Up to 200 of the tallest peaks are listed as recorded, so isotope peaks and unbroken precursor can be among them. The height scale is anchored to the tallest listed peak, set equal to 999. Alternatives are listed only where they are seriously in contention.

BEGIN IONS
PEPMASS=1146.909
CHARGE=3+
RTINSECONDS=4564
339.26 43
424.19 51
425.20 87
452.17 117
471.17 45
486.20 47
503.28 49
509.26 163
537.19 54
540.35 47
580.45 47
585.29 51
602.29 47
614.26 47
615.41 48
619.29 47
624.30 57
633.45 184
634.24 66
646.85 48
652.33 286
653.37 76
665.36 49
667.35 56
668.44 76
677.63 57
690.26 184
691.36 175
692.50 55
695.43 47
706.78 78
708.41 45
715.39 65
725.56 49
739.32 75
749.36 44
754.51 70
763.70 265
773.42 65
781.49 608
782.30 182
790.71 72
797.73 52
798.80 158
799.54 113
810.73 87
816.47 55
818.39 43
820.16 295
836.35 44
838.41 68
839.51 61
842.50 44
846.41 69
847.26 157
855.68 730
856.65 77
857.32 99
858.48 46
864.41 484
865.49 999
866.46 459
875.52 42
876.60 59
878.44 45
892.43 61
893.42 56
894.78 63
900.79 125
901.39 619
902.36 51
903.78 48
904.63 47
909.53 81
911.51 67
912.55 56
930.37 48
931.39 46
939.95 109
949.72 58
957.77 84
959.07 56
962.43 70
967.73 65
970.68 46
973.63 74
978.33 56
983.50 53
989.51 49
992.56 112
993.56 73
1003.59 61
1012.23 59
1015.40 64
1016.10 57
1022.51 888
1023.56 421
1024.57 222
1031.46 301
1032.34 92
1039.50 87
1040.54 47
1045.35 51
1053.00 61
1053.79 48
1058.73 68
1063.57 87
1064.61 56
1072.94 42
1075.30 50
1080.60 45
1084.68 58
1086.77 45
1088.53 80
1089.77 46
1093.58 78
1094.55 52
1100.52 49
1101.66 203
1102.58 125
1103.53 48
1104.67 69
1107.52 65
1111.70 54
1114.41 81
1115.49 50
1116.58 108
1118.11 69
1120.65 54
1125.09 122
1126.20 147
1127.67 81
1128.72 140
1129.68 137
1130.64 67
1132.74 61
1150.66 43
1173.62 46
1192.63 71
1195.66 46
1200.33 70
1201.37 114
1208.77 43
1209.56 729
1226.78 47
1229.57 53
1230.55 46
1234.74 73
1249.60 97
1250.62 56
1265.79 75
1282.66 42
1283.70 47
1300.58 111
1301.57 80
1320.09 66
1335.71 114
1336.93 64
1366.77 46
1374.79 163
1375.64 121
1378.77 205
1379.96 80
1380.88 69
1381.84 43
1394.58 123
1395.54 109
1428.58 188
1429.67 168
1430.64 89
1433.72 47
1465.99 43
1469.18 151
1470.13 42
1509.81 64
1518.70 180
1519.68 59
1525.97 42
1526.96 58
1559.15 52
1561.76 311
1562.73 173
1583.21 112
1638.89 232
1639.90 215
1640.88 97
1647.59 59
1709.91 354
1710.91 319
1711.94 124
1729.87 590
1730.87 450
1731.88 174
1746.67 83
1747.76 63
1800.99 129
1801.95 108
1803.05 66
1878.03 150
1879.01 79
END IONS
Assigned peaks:
| m/z | ion |
|---|---|
| 424.19 | b5 |
| 503.28 | y4 |
| 633.45 | b13++ |
| 652.33 | b7 |
| 653.37 | b7 iso1 |
| 691.36 | y6 |
| 692.50 | y6 iso1 |
| 749.36 | b8 |
| 763.70 | b15++ |
| 781.49 | y15++ |
| 818.39 | b9-H2O |
| 820.16 | b16++ |
| 836.35 | b9 |
| 838.41 | y7 |
| 855.68 | b17++ |
| 865.49 | y17++ |
| 901.39 | y18++ |
| 939.95 | b19++ |
| 957.77 | y19++ |
| 1022.51 | y9 |
| 1023.56 | y9 iso1 |
| 1031.46 | y20++ |
| 1080.60 | b11 |
| 1093.58 | y10 |
| 1094.55 | y10 iso1 |
| 1150.66 | y11 |
| 1173.62 | b24++ |
| 1209.56 | b25++ |
| 1335.71 | y13 |
| 1374.79 | b28++ |
| 1378.77 | b14 |
| 1379.96 | b14 iso1 |
| 1469.18 | b30++ |
| 1518.70 | b31++ |
| 1561.76 | y15 |
| 1562.73 | y15 iso1 |
| 1583.21 | b32++ |
| 1638.89 | b16 |
| 1639.90 | b16 iso1 |
| 1709.91 | b17 |
| 1710.91 | b17 iso1 |
| 1729.87 | y17 |
| 1730.87 | y17 iso1 |
| 1800.99 | y18 |
| 1801.95 | y18 iso1 |
| 1878.03 | b19 |
| 1879.01 | b19 iso1 |
Candidate: HSAAGLDPSLMNAIFLAPAPEGQGAPSFGMVEQK, 90%
Mods: none; Matched intensity: 49%; Backbone bonds with an ion: 20 of 33; Measured neutral mass: 3437.705 Da; Residues the ladder does not order: H1-G5, L6-D7, L10-M11, N12-A13, P18-A19, P20-E21, G22-Q23, P26-S27, G29-M30, Q33-K34

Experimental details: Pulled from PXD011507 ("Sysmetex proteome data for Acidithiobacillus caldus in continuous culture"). The biological source of the sample is Acidithiobacillus caldus. Sample conditions: strain: DSM 8584; genome: GCF_000175575.2; setting: axenic continuous culture, 38 °C; medium: Mackintosh basal salt medium with 5 mM potassium tetrathionate, pH 2.0. The proteins were cleaved with trypsin. Acquisition details: instrument LTQ Orbitrap Elite, fragmentation CID. Fragments were measured at unit resolution, so match them within 0.5 m/z.